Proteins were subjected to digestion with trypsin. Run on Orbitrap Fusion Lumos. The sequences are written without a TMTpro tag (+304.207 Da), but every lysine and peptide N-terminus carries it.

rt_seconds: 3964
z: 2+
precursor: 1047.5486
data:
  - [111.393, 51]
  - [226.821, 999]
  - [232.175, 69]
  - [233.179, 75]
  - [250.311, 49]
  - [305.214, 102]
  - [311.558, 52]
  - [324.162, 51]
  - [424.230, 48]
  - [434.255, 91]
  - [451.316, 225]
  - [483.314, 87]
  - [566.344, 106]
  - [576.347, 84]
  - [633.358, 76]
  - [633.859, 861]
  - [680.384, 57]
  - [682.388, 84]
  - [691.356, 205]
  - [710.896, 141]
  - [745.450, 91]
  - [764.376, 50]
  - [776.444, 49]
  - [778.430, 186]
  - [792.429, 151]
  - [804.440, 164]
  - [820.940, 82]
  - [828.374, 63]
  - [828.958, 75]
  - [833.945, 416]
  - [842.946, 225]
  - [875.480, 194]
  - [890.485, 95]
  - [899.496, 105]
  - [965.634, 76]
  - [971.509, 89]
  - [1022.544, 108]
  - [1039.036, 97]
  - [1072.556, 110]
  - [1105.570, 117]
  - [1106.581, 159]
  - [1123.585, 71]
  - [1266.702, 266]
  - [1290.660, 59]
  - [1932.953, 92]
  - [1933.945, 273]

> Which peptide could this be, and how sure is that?
EGAELAFTYQNDK, secure, 99%

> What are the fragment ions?
y(1) (451.316), b(4) (691.356), b(6) (875.480), b(5) (804.440), y(6) (1072.556), b(7) (1022.544), y(2) (566.344), tag ion (305.214), p-NH3(2+) (1039.036), b(1) (434.255), y(5) (971.509), b(8) (1123.585), y(8) (1290.660), y(3) (680.384), a(5) (776.444)

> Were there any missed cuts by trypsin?
None present.

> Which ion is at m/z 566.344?
The identity of the m/z 566.344 peak is y(2): the last 2 residues (DK), charge 1+.

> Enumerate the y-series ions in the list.
y1, y2, y3, y5, y6 and y8.

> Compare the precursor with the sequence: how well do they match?
Taking 1047.5536 as the calculated m/z, the error equals -4.8 ppm.